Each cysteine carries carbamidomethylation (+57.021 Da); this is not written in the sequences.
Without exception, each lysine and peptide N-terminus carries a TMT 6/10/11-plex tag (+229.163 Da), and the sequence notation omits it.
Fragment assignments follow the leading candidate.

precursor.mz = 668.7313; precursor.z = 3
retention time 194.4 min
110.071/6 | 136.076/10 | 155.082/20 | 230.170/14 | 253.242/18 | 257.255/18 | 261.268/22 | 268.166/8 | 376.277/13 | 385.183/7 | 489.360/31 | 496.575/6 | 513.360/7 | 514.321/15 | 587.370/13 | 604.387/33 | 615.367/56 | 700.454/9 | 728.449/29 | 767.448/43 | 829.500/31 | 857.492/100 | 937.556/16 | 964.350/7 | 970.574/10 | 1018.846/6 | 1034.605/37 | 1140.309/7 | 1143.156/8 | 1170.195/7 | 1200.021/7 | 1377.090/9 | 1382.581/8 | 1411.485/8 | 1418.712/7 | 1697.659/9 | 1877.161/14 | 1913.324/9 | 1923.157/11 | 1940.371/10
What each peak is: 136.076 Y immonium, 155.082 internal PG, 230.170 intact tag, 268.166 internal IPG, 376.277 y1, 489.360 y2, 514.321 b3, 587.370 y3-17, 604.387 y3, 615.367 b4, 700.454 a5, 728.449 b5, 767.448 y4, 829.500 a6, 857.492 b6, 937.556 y6, 970.574 b7, 1034.605 y7
Ranking:
1) GINTLEIPGLYDLK | 99%
Calculated mass: 2003.1709 Da
Precursor mass error: +0.6 ppm
Intensity explained: 70%
Cleavages seen: 10 of 13
Residues the ladder does not order: G1-N3, G9-L10

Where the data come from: The specimen is from Mytilus galloprovincialis. Recorded for this sample: run type: fraction series; material: gills; mixed conditions: control, solvent control (acetone) and TDCPP 10 µg/L at 7 and 28 days; extract: high pH reversed-phase peptide fraction; fraction: fraction 6. Cleavage enzyme: trypsin. Analysis was carried out on LTQ Orbitrap Elite.